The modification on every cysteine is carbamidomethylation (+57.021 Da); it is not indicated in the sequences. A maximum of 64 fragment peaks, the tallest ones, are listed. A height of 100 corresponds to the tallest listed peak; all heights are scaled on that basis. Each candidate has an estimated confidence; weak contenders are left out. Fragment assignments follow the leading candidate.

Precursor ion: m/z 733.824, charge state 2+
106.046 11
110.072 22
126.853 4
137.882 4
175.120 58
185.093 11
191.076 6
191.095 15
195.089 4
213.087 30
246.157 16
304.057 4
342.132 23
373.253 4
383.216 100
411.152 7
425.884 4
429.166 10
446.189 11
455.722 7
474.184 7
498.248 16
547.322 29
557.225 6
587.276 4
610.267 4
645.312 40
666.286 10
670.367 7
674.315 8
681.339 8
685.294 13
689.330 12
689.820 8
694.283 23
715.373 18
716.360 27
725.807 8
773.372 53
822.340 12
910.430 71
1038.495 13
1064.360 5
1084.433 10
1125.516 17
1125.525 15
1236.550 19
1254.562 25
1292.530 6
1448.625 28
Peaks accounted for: y1 +R = 175.120; y2 +A = 246.157; y3 +H = 383.216; y4 +D = 498.248; y5 +F = 645.312; y6 +Q = 773.372; y7 +H = 910.430; y7^2 = 455.722; y8 +Q = 1038.495; y9 +S = 1125.516; y10 +E = 1254.562; y11^2 +D = 685.294; b2 +PD = 213.087; b3 +E = 342.132; b4 +S = 429.166; b5 +Q = 557.225; b6 +H = 694.283; b7 +Q = 822.340; b9 +FD = 1084.433; b11 +HA = 1292.530; y10-18 = 1236.550; b4-18 = 411.152; a2 = 185.093; a6 = 666.286; immonium H = 110.072
Putative peptide: PDESQHQFDHAR, almost certain
Mods: none
Theoretical neutral mass: 1465.6335 Da
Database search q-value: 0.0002
From protein: Cytochrome P450 165B3 (SRIMR7_06590, A0ABY3YVX7)
Protein positions: 2-13
Species: Streptomyces rimosus
Neutral mass: 1465.633 Da
Order not fixed by the main ion series: none

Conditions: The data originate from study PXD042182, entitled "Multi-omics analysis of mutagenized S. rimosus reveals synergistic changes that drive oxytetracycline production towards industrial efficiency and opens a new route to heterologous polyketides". Origin (species): Streptomyces rimosus subsp. rimosus. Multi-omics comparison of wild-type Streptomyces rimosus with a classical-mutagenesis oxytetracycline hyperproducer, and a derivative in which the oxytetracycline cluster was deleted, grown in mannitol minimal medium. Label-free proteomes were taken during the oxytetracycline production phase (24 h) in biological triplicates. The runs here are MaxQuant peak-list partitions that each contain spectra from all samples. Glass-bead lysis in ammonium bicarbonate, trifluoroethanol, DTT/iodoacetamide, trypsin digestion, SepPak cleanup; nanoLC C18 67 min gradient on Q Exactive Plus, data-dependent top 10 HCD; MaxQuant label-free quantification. Experimental condition: material: cells. For digestion, trypsin was used. Fragments with a clear isotope pattern were recalculated as singly charged ions.